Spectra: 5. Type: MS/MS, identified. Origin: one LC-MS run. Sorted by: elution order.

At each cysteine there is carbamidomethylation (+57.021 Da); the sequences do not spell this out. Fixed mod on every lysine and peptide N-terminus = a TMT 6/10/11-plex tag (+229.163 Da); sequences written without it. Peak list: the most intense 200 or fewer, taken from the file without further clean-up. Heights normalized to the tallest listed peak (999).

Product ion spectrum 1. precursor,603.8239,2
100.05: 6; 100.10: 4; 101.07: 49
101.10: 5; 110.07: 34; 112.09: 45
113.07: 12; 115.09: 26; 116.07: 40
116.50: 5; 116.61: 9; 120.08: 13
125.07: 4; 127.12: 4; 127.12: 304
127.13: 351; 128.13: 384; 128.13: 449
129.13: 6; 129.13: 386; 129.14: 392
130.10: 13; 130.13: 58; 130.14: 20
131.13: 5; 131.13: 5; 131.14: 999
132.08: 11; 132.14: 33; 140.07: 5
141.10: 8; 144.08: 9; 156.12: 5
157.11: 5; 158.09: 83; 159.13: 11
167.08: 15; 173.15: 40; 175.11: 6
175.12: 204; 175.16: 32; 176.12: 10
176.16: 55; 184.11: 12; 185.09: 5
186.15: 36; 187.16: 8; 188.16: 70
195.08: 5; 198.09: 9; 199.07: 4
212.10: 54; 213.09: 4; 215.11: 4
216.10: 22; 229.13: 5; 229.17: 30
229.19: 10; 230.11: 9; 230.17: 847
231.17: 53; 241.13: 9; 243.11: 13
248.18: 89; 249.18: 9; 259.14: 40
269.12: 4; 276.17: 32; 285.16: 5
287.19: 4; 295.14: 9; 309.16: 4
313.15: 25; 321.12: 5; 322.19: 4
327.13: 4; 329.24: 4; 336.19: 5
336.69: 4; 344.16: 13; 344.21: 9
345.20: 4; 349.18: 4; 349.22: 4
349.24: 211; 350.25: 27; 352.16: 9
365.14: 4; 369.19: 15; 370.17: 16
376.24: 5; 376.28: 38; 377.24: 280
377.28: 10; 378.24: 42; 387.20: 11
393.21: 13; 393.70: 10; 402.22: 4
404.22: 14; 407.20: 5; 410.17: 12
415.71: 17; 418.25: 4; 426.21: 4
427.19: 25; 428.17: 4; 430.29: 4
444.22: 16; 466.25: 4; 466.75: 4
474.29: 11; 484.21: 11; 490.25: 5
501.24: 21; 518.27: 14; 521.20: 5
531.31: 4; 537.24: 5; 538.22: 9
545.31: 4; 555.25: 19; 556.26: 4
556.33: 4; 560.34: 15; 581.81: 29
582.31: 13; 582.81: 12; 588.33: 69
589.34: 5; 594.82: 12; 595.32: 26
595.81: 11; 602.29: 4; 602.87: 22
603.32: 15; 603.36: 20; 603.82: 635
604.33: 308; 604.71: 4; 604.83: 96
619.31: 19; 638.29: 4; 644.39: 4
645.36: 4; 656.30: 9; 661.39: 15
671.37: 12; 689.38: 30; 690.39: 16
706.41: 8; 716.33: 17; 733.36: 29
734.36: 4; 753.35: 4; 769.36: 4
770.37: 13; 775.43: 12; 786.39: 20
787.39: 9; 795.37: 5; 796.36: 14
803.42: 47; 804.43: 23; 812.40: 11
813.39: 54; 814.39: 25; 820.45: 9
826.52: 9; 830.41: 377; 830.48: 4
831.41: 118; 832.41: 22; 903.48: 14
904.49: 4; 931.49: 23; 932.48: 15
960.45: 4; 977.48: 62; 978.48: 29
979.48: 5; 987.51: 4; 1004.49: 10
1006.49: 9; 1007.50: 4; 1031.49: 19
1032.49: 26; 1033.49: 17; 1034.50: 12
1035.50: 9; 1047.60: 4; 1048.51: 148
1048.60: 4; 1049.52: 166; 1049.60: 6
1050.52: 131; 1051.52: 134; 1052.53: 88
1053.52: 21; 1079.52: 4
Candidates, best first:
1. FPNTNQTR - almost certain, 99%
Elemental formula: C49[13C]4H84N15[15N]O16
Assigned peaks:
131.14,reporter
230.17,whole tag
603.82,p++
128.13,reporter
129.14,reporter
129.13,reporter
128.13,reporter
830.41,y7
127.13,reporter
604.33,p++ isotope
127.12,reporter
377.24,b1
349.24,a1
175.12,y1
831.41,y7 isotope
604.83,p++ 2nd isotope
158.09,y1-NH3
588.33,b3
130.13,reporter
212.10,internal PN
813.39,y7-NH3
231.17,whole tag isotope
101.07,Imm-Q
803.42,b5
112.09,Imm-R-NH3
378.24,b1 isotope
259.14,y2-NH3
132.14,reporter isotope
276.17,y2
689.38,b4
733.36,y6
350.25,a1 isotope
595.32,p-NH3++
427.19,internal PNTN
814.39,y7-NH3 isotope
313.15,internal PNT
931.49,b6
804.43,b5 isotope
216.10,internal NT
832.41,y7 2nd isotope
501.24,y4-NH3
130.14,reporter
555.25,internal PNTNQ
619.31,y5
415.71,y7++
716.33,y6-NH3
690.39,b4 isotope
560.34,a3
932.48,b6 isotope
661.39,a4
404.22,y3
903.48,a6
518.27,y4
243.11,internal NQ
120.08,Imm-F
344.16,internal TNQ
594.82,p-H2O++
184.11,internal PN-CO
775.43,a5
671.37,b4-H2O
595.81,p-NH3++ isotope
387.20,y3-NH3
812.40,y7-H2O
474.29,b2
176.12,y1 isotope
198.09,internal NT-H2O
656.30,internal PNTNQT
230.11,internal QT
295.14,internal PNT-H2O
129.13,reporter
589.34,b3 isotope
157.11,y1-H2O
131.13,reporter
407.20,y7-NH3++
904.49,a6 isotope
127.12,reporter
734.36,y6 isotope
556.26,internal PNTNQ isotope
215.11,internal NQ-CO

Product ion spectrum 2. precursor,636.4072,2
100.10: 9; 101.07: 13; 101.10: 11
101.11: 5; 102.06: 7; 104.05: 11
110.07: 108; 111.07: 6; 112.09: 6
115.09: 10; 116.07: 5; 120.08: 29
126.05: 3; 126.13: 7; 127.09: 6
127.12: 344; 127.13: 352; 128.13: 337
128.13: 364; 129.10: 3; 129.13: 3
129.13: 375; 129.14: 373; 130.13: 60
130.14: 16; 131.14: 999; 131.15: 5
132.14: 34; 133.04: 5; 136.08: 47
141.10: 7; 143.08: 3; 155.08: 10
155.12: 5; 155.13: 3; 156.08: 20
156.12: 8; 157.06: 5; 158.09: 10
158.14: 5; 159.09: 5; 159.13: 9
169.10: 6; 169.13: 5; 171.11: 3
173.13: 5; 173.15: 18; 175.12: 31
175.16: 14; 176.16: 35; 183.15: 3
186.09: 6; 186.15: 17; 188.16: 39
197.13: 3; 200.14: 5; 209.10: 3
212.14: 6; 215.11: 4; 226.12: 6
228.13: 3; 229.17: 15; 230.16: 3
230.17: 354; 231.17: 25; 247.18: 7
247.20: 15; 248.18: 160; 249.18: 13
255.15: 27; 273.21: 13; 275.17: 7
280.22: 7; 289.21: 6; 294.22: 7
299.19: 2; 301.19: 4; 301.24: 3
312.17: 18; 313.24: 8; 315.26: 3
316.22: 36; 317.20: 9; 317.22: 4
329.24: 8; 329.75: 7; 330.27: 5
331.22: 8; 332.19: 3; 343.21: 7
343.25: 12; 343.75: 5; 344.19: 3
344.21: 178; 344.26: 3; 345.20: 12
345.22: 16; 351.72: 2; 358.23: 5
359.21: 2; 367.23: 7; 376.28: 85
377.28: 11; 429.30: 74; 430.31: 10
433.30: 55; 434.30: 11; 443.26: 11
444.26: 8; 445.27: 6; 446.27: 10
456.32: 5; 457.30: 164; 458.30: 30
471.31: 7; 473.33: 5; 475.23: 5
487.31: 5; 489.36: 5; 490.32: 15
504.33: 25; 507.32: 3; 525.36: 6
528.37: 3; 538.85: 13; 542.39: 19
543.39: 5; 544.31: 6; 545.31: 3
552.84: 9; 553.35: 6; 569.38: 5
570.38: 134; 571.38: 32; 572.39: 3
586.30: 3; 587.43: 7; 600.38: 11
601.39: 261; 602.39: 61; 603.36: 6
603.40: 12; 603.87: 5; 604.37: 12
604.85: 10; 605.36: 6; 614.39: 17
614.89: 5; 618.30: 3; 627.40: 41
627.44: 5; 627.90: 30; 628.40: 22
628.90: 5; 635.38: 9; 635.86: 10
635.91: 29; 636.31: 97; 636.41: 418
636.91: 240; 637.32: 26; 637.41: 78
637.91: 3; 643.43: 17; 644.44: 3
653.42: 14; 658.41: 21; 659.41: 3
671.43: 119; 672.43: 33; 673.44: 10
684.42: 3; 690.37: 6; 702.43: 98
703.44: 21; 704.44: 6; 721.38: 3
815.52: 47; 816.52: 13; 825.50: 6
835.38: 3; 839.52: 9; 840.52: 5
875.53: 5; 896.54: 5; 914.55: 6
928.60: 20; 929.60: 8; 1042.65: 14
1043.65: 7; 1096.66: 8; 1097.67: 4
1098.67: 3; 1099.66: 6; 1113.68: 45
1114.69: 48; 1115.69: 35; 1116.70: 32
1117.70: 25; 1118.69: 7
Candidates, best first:
1. NLLTPAGK - almost certain, 99%
Elemental formula: C52[13C]8H104N12[15N]2O15; Species: Oreochromis niloticus
Assigned peaks:
131.14,reporter
636.41,p++
129.13,reporter
129.14,reporter
128.13,reporter
230.17,whole tag
127.13,reporter
127.12,reporter
128.13,reporter
601.39,y4
636.91,p++ isotope
344.21,b1
457.30,b2
570.38,b3
671.43,b4
702.43,y5
376.28,y1
637.41,p++ 2nd isotope
429.30,a2
602.39,y4 isotope
130.13,reporter
433.30,y2
815.52,y6
627.40,p-H2O++
316.22,a1
132.14,reporter isotope
672.43,b4 isotope
571.38,b3 isotope
458.30,b2 isotope
231.17,whole tag isotope
504.33,y3
703.44,y5 isotope
928.60,y7
542.39,a3
643.43,a4
345.22,b1 isotope
130.14,reporter
653.42,b4-H2O
816.52,y6 isotope
434.30,y2 isotope
377.28,y1 isotope
430.31,a2 isotope
673.44,b4 2nd isotope
839.52,b6
929.60,y7 isotope
126.13,reporter
343.21,y5-NH3++
141.10,internal PA-CO
226.12,internal PAG
704.44,y5 2nd isotope
169.10,internal PA
487.31,y3-NH3
131.15,reporter
896.54,b7
543.39,a3 isotope
840.52,b6 isotope
317.22,a1 isotope
301.19,y4++
637.91,p++ 3rd isotope
684.42,y5-H2O
644.44,a4 isotope
572.39,b3 2nd isotope
129.13,reporter
351.72,y5++

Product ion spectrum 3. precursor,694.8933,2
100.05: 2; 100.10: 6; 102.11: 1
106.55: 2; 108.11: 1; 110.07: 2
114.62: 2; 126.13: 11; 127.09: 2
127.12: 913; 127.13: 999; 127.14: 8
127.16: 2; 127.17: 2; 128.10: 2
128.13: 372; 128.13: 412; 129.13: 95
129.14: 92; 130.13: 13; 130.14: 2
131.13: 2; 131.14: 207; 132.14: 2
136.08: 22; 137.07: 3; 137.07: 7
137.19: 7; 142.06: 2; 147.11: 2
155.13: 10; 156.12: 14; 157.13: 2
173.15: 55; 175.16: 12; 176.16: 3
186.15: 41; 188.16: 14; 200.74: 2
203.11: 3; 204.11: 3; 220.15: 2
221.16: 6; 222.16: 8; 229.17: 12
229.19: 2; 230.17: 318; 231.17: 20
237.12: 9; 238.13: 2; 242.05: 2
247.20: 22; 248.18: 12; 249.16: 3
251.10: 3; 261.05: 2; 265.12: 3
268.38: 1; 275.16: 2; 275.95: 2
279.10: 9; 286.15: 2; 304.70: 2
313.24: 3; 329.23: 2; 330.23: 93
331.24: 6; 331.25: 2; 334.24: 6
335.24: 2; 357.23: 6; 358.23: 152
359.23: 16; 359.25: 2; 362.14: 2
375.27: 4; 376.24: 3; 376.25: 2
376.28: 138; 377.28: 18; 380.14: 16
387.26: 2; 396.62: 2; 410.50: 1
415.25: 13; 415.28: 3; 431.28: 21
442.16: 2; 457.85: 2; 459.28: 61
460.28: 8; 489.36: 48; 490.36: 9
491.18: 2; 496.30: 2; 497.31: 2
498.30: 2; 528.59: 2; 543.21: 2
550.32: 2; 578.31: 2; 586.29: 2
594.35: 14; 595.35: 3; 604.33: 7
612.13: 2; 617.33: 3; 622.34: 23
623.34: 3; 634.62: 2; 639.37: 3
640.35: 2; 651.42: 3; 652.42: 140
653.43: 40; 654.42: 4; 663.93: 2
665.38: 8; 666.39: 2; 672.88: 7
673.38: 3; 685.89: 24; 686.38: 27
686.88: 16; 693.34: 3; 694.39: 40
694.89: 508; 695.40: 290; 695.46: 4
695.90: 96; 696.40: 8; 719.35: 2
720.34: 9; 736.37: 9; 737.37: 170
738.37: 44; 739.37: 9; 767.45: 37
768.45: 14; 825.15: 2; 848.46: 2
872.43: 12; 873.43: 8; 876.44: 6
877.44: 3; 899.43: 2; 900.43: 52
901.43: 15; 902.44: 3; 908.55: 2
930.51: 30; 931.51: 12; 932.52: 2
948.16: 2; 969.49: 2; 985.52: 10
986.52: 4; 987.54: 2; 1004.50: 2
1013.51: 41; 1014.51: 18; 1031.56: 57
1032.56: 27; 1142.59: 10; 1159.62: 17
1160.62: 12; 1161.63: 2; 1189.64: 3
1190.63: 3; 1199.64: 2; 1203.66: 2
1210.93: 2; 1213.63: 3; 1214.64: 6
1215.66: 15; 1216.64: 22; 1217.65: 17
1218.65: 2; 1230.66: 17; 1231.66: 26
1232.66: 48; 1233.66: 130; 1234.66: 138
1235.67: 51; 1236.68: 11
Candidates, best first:
1. QTYDYLK - almost certain, 99%
Elemental formula: C59[13C]8H103N11[15N]2O18
Assigned peaks:
127.13,reporter
127.12,reporter
694.89,p++
128.13,reporter
128.13,reporter
230.17,whole tag
695.40,p++ isotope
131.14,reporter
737.37,b4
358.23,b1
652.42,y3
376.28,y1
695.90,p++ 2nd isotope
129.13,reporter
330.23,a1
129.14,reporter
459.28,b2
1031.56,y6
900.43,b5
489.36,y2
738.37,b4 isotope
1013.51,b6
653.43,y3 isotope
767.45,y4
930.51,y5
1032.56,y6 isotope
686.38,p-NH3++
685.89,p-H2O++
622.34,b3
136.08,Imm-Y
431.28,a2
231.17,whole tag isotope
377.28,y1 isotope
1014.51,b6 isotope
359.23,b1 isotope
380.14,internal TYD
686.88,p-NH3++ isotope
901.43,b5 isotope
594.35,a3
768.45,y4 isotope
130.13,reporter
931.51,y5 isotope
872.43,a5
126.13,reporter
985.52,a6
739.37,b4 2nd isotope
720.34,b4-NH3
237.12,internal TY-CO
279.10,internal YD
490.36,y2 isotope
460.28,b2 isotope
696.40,p++ 3rd isotope
873.43,a5 isotope
604.33,b3-H2O
331.24,a1 isotope
986.52,a6 isotope
654.42,y3 2nd isotope
623.34,b3 isotope
265.12,internal TY
251.10,internal YD-CO
902.44,b5 2nd isotope
595.35,a3 isotope
719.35,b4-H2O
442.16,internal YDY
932.52,y5 2nd isotope
362.14,internal TYD-H2O
130.14,reporter
359.25,y1-NH3
238.13,internal TY-CO isotope
132.14,reporter isotope
543.21,internal TYDY
131.13,reporter

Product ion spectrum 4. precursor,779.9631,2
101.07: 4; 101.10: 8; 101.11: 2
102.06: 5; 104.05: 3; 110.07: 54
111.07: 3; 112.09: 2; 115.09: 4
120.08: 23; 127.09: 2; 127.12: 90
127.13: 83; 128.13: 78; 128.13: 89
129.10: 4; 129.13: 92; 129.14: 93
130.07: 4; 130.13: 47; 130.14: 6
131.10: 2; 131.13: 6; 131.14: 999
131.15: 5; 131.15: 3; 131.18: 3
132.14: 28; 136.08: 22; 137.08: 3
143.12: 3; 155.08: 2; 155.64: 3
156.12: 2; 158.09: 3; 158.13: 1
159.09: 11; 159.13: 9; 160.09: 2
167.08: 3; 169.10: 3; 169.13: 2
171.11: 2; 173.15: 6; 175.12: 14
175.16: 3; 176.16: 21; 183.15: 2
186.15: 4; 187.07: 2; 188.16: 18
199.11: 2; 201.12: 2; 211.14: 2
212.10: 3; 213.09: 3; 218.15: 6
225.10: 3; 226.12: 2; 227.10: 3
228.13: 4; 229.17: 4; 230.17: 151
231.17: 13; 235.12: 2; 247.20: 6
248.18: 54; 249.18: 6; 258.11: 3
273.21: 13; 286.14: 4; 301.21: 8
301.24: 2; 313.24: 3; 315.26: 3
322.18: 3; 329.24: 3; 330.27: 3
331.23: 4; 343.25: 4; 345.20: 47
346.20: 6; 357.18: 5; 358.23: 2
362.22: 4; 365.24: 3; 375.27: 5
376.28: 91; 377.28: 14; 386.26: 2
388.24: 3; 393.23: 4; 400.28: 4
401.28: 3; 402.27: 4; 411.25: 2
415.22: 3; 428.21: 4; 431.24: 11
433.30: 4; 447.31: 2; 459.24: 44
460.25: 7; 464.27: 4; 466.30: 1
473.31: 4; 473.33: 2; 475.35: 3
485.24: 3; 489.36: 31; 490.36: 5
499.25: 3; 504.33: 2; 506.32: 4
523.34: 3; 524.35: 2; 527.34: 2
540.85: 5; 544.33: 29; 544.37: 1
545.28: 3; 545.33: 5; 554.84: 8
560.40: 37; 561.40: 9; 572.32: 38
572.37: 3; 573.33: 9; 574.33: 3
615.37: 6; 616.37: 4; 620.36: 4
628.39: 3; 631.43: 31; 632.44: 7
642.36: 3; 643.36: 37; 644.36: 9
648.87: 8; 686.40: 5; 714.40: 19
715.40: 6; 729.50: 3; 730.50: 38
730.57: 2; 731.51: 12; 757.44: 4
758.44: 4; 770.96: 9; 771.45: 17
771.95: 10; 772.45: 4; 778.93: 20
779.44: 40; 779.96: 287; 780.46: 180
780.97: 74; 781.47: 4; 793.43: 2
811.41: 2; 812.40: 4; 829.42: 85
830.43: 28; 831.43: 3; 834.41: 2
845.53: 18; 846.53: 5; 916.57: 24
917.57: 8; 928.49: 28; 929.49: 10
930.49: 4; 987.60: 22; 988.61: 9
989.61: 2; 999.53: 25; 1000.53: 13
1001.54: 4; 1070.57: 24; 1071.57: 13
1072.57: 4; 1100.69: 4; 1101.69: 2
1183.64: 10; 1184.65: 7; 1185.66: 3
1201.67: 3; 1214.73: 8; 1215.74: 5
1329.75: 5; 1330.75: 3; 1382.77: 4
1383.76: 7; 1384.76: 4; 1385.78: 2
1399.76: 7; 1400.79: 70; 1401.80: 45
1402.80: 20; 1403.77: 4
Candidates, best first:
1. DNLAADVAALK - almost certain, 99%
Elemental formula: C63[13C]8H121N15[15N]2O21; Species: Oreochromis niloticus
Assigned peaks:
131.14,reporter
779.96,p++
780.46,p++ isotope
230.17,whole tag
129.14,reporter
129.13,reporter
376.28,y1
127.12,reporter
128.13,reporter
829.42,b6
127.13,reporter
128.13,reporter
780.97,p++ 2nd isotope
345.20,b1
130.13,reporter
459.24,b2
572.32,b3
730.50,y5
643.36,b4
560.40,y3
631.43,y4
489.36,y2
544.33,a3
928.49,b7
830.43,b6 isotope
999.53,b8
916.57,y7
1070.57,b9
987.60,y8
714.40,b5
845.53,y6
771.45,p-NH3++
377.28,y1 isotope
231.17,whole tag isotope
1071.57,b9 isotope
1000.53,b8 isotope
731.51,y5 isotope
431.24,a2
929.49,b7 isotope
1183.64,b10
771.95,p-NH3++ isotope
988.61,y8 isotope
644.36,b4 isotope
561.40,y3 isotope
770.96,p-H2O++
573.33,b3 isotope
917.57,y7 isotope
1214.73,y10
632.44,y4 isotope
460.25,b2 isotope
1184.65,b10 isotope
615.37,a4
130.14,reporter
346.20,b1 isotope
715.40,b5 isotope
545.33,a3 isotope
490.36,y2 isotope
131.15,reporter
846.53,y6 isotope
357.18,internal AADV
686.40,a5
1215.74,y10 isotope
228.13,internal NL
286.14,internal ADV
781.47,p++ 3rd isotope
1072.57,b9 2nd isotope
1001.54,b8 2nd isotope
1100.69,y9
930.49,b7 2nd isotope
772.45,p-NH3++ 2nd isotope
812.40,b6-NH3
616.37,a4 isotope
831.43,b6 2nd isotope
258.11,internal AAD
131.15,reporter
1185.66,b10 2nd isotope
143.12,internal VA-CO
574.33,b3 2nd isotope
989.61,y8 2nd isotope
171.11,internal VA
1101.69,y9 isotope
811.41,b6-H2O
187.07,internal AD

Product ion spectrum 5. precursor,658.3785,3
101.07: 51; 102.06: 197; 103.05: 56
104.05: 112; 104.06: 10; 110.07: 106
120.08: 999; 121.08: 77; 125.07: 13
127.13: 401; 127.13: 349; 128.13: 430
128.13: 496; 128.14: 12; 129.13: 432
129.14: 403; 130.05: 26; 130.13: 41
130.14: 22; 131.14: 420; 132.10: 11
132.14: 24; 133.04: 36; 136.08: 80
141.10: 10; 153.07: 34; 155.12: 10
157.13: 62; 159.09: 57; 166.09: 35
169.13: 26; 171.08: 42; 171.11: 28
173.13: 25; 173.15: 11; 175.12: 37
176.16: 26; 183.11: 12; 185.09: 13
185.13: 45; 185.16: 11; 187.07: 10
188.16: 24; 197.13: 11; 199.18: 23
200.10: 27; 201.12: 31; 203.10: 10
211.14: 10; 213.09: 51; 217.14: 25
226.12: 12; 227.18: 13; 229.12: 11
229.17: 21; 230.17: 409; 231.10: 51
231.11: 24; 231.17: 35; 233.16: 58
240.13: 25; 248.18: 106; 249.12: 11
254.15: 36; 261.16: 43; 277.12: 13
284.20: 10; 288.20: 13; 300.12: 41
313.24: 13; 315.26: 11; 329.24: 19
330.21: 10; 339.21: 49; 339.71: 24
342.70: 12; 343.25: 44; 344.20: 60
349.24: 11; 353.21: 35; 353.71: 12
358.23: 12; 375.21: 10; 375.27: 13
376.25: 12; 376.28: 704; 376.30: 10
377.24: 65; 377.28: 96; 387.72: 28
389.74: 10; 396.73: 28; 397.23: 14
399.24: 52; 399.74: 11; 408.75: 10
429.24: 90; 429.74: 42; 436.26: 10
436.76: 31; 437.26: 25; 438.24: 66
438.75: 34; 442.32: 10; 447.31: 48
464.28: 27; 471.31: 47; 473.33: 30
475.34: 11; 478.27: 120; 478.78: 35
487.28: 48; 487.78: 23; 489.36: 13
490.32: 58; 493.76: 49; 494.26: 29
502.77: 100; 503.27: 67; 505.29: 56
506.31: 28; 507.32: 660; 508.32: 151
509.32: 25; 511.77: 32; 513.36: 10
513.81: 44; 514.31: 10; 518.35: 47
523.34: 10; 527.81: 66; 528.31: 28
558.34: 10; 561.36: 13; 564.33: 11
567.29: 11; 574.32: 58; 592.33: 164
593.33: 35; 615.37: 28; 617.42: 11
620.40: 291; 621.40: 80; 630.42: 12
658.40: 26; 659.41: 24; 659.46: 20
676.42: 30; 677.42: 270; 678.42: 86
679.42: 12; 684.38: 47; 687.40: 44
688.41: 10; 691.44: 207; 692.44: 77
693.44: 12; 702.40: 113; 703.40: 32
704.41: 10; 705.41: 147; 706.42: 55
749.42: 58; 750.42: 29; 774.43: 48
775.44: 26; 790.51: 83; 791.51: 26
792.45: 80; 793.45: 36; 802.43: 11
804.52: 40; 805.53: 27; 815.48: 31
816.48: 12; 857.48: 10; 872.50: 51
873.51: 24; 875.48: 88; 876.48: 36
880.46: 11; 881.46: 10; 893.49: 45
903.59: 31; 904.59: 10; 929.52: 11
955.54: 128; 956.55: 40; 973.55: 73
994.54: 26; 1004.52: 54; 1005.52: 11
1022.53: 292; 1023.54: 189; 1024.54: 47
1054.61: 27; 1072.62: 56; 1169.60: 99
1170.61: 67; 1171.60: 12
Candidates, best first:
1. FQSISTEFLALMK - almost certain, 99%
Elemental formula: C86[13C]8H151N17[15N]2O24S; Species: Oreochromis niloticus
Assigned peaks:
120.08,Imm-F
376.28,y1
507.32,y2
128.13,reporter
129.13,reporter
128.13,reporter
131.14,reporter
230.17,whole tag
129.14,reporter
127.13,reporter
127.13,reporter
1022.53,b7
620.40,y3
677.42,a4
691.44,y4
102.06,Imm-E
1023.54,b7 isotope
592.33,b3
508.32,y2 isotope
705.41,b4
104.05,Imm-M
1169.60,b8
377.28,y1 isotope
875.48,b6-H2O
678.42,a4 isotope
792.45,b5
621.40,y3 isotope
121.08,Imm-F isotope
692.44,y4 isotope
1170.61,b8 isotope
377.24,b1
157.13,internal LA-CO
574.32,b3-H2O
233.16,internal FL-CO
505.29,b2
706.42,b4 isotope
1004.52,b7-H2O
101.07,Imm-Q
213.09,internal TE-H2O
231.10,internal TE
774.43,b5-H2O
1024.54,b7 2nd isotope
893.49,b6
185.13,internal LA
687.40,b4-H2O
261.16,internal FL
130.13,reporter
804.52,y5
793.45,b5 isotope
876.48,b6-H2O isotope
231.17,whole tag isotope
593.33,b3 isotope
201.12,internal SI
805.53,y5 isotope
994.54,a7
775.44,b5-H2O isotope
173.13,internal SI-CO
132.14,reporter isotope
130.14,reporter
277.12,internal EF
679.42,a4 2nd isotope
693.44,y4 2nd isotope
1171.60,b8 2nd isotope
128.14,reporter
183.11,internal SI-H2O
349.24,a1
564.33,a3
1005.52,b7-H2O isotope
249.12,internal EF-CO
203.10,internal TE-CO
688.41,b4-H2O isotope

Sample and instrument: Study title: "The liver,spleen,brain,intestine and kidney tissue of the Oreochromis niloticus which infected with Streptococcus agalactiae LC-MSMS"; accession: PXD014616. Taxonomy: Oreochromis niloticus niloticus. Recorded for this sample: fraction: 10. enzyme=trypsin. Acquisition details: instrument Q Exactive, fragmentation HCD.